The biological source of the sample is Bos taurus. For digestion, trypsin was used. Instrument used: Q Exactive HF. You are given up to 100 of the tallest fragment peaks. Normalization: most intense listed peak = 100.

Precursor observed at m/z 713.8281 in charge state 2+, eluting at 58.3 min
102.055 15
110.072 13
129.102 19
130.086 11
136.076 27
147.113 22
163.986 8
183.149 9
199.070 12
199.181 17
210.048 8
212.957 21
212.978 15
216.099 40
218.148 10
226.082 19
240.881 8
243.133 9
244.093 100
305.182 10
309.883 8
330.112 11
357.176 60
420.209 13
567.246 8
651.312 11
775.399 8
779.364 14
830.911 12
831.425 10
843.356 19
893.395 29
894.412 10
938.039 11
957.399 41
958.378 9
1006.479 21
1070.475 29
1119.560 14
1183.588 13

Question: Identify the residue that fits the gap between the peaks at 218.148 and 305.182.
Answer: The gap equals 87.034 and corresponds to serine (S), which has a residue mass of 87.032.

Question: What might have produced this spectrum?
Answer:
1) NELLNEFM[+15.9949]DSAK | 0.99

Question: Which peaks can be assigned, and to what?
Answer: E immonium (102.055) | y1-H2O (129.102) | y1-NH3 (130.086) | y1 (147.113) | a2 (216.099) | y2 (218.148) | b2-H2O (226.082) | internal EL (243.133) | b2 (244.093) | y3 (305.182) | b3 (357.176) | y4 (420.209) | y5 (567.246) | y7 (843.356) | y8-CH4SO (893.395) | y8 (957.399) | y9-CH4SO (1006.479) | y9 (1070.475)

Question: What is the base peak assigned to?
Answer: What appears at m/z 244.093 is b2, namely the first 2 residues (NE), charge 1+.

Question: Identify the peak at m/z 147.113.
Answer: Ion: y1. m/z: 147.113. Corresponds to the last residue (K), charge 1+.

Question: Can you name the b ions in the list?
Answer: b2 and b3.